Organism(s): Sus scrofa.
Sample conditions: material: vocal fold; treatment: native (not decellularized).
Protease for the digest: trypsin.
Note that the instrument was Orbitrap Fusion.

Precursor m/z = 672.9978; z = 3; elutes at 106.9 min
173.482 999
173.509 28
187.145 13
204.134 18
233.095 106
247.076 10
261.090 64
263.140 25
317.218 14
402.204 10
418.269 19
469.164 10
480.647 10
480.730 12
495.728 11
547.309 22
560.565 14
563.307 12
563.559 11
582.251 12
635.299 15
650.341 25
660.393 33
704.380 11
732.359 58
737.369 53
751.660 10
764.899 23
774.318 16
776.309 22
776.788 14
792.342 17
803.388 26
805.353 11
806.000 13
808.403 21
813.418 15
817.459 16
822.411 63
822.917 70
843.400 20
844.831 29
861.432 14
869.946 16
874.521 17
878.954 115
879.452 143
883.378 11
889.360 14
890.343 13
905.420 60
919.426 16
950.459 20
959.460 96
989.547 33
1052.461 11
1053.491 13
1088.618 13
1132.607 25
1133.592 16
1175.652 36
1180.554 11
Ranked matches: {"VC[Carboxymethyl]IDSEHSVDTLLETLGK": 0.99}
Mods: carboxymethylation on C2
Molecular formula: C85H141N21O33S
Error: -0.3 ppm
Ions assigned: 204.134 y2, 233.095 a2, 261.090 b2, 317.218 y3, 418.269 y4, 469.164 internal-DSEH, 547.309 y5, 660.393 y6, 764.899 y14++, 822.411 y15++, 822.917 y15++ 13C, 869.946 y16-H2O++, 874.521 y8, 878.954 y16++, 879.452 y16++ 13C, 950.459 y17-H2O++, 959.460 y17++, 989.547 y9, 1088.618 y10, 1175.652 y11